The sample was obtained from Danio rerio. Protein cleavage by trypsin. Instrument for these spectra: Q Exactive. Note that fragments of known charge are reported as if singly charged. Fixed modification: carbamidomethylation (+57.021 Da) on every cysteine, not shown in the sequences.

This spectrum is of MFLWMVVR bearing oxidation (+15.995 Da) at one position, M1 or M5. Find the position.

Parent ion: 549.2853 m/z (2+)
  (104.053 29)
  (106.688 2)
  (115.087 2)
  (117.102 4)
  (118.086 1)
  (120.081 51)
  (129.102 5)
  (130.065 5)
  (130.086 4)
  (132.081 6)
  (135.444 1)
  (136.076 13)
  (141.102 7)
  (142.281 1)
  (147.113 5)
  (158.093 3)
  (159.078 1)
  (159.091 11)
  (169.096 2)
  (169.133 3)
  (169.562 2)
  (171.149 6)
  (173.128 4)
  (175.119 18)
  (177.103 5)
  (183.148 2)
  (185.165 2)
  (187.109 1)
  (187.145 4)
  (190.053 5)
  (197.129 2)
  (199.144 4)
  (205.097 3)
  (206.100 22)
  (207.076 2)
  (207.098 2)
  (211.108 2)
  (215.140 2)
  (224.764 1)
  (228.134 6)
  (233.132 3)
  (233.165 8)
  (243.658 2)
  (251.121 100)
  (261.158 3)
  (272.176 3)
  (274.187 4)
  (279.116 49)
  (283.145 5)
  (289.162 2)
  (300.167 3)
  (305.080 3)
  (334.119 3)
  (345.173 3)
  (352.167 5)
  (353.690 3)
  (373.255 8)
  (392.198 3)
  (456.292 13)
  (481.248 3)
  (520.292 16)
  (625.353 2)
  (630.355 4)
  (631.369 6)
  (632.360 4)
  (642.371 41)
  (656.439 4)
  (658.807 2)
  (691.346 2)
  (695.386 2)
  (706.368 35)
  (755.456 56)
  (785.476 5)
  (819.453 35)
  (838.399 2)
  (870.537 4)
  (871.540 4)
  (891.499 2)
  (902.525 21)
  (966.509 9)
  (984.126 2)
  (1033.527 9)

M5, not M1, is consistent with b2 at 279.116, y5 at 706.368 and y6 at 819.453. M5 is the site: MFLWM(ox)VVR.

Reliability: 99%
Peaks accounted for: {"251.121": "a2", "755.456": "y6-CH4SO", "120.081": "immonium F", "279.116": "b2", "642.371": "y5-CH4SO", "819.453": "y6", "706.368": "y5", "104.053": "immonium M", "902.525": "y7-CH4SO", "175.119": "y1", "520.292": "y4", "456.292": "y4-CH4SO", "159.091": "immonium W", "233.165": "internal FL-CO", "373.255": "y3", "171.149": "internal VV-CO", "274.187": "y2", "199.144": "internal VV", "353.690": "y5++", "261.158": "internal FL", "392.198": "b3", "345.173": "y5-NH3++", "334.119": "internal WM(ox)", "158.093": "y1-NH3"}